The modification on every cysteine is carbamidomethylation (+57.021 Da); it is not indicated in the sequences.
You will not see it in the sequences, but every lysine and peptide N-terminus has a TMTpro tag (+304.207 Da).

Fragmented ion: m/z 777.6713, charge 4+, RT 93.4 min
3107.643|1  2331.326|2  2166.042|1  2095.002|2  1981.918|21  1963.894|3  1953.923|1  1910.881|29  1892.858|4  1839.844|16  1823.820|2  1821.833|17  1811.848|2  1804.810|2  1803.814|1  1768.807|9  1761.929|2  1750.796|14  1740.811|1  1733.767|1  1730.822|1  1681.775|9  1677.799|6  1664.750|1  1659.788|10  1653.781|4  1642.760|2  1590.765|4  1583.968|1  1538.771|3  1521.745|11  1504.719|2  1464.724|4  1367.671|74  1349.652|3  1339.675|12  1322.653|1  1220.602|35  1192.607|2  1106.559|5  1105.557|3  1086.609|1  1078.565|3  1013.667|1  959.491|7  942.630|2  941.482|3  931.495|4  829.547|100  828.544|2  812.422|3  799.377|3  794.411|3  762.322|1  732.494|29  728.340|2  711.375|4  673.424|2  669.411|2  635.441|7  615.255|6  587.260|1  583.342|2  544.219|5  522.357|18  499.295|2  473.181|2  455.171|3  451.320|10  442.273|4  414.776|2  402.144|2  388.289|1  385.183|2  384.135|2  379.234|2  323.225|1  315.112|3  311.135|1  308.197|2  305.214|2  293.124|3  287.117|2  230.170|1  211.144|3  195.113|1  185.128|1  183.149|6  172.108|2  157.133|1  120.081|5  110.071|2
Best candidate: HGPDTFFNFPGCSAAAIALPPIAK [0.99]
PTMs: only the fixed ones; Formula: C132[13C]14H221N31[15N]4O37S; Calculated mass: 3106.6559 Da; Precursor mass error: +0.0 ppm; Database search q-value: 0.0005; Source protein: Neurobeachin (Nbea, A0A8I6AP41); Protein positions: 219-242; Order not fixed by the main ion series: P3-D4
Peak identities:
* 451.320 = y1
* 522.357 = y2
* 635.441 = y3
* 732.494 = y4
* 829.547 = y5
* 942.630 = y6
* 1013.667 = y7
* 442.273 = b1
* 499.295 = b2
* 711.375 = b4
* 812.422 = b5
* 959.491 = b6
* 1106.559 = b7
* 1220.602 = b8
* 1367.671 = b9
* 1464.724 = b10
* 1521.745 = b11
* 1681.775 = b12
* 1768.807 = b13
* 1839.844 = b14
* 1910.881 = b15
* 1981.918 = b16
* 2095.002 = b17
* 2166.042 = b18
* 794.411 = b5-H2O
* 941.482 = b6-H2O
* 1349.652 = b9-H2O
* 1504.719 = b11-NH3
* 1664.750 = b12-NH3
* 1750.796 = b13-H2O
* 1821.833 = b14-H2O
* 1892.858 = b15-H2O
* 1963.894 = b16-H2O
* 931.495 = a6
* 1078.565 = a7
* 1192.607 = a8
* 1339.675 = a9
* 1653.781 = a12
* 1740.811 = a13
* 1811.848 = a14
* 1953.923 = a16
* 157.133 = int AI-CO
* 183.149 = int LP-CO
* 185.128 = int AI
* 195.113 = int PP
* 211.144 = int LP
* 308.197 = int LPP
* 315.112 = int PGC
* 379.234 = int ALPP
* 402.144 = int PGCS
* 473.181 = int PGCSA
* 544.219 = int PGCSAA
* 110.071 = Imm-H
* 120.081 = Imm-F
* 305.214 = intact tag

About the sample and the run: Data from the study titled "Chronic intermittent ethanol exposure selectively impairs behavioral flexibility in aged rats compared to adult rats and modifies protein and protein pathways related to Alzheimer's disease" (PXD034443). The specimen is from Rattus norvegicus. Proteins were cut into peptides with trypsin. Source instrument: Q Exactive HF.